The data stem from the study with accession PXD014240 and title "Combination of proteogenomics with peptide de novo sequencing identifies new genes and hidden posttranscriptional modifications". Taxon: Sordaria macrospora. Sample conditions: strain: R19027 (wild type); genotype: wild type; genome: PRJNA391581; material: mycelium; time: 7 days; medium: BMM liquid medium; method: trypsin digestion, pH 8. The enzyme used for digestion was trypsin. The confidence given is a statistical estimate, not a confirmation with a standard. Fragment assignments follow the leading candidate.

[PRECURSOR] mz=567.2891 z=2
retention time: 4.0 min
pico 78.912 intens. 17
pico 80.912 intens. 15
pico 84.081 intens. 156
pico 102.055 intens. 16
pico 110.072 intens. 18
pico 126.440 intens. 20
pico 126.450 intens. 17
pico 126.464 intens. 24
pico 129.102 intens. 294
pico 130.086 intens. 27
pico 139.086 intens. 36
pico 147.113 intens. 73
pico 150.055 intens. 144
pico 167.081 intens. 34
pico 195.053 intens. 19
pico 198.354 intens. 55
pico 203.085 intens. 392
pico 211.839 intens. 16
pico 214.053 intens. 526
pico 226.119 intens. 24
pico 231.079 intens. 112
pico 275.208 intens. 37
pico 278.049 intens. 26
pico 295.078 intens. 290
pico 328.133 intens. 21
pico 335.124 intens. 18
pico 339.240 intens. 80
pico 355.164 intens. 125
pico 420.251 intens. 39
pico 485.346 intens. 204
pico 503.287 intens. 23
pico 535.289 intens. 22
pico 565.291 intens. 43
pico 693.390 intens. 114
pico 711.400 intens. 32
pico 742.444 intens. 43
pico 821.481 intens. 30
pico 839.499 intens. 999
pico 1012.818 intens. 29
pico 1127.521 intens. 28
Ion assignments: [(839.499, "y8+"), (129.102, "y1-H2O+"), (295.078, "b2+"), (485.346, "y4+"), (84.081, "imm. K-NH3"), (355.164, "PGAE internal"), (231.079, "b2-CH4SO+"), (339.240, "PLK internal"), (147.113, "y1+"), (742.444, "y7+"), (420.251, "y8++"), (275.208, "y2+"), (821.481, "y8-H2O+"), (130.086, "y1-NH3+"), (226.119, "PGA internal"), (535.289, "p-CH4SO++"), (328.133, "b3-CH4SO+"), (102.055, "imm. E")]
Proposed peptides:
* M[+15.9949]M[+15.9949]PGAEPLKK (confidence 99%)
Formula: C48H84N12O15S2; Precursor mass error: +1.4 ppm; Explained intensity: 61%; Backbone bonds with an ion: 5 of 9; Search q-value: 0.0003; Observed mass: 1132.564 Da; Stretches of unproven order: G4-E6, P7-L8